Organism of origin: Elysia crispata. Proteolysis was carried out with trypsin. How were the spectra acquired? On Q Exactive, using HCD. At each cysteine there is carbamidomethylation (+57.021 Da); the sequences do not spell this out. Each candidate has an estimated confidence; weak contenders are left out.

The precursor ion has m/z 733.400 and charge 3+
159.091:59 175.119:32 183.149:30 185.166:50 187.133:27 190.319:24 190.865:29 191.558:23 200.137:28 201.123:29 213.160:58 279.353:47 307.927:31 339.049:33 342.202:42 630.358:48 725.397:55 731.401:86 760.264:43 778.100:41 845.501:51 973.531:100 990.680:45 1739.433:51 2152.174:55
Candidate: LVELLNEIATEEITNDLLR 90%
PTMs: none
Calculated mass: 2197.1842 Da
Intensity explained: 37%
Bonds covered: 6 of 18
Source protein: TOM1-like protein 2 (RRG08_038605, A0AAE1AS91)
Organism: Elysia crispata
Residues the ladder does not order: L1-V2, L4-E11, E12-I13, N15-L18
Annotated peaks:
175.119	y1
630.358	y5
731.401	y6
973.531	y8
213.160	b2
342.202	b3
185.166	a2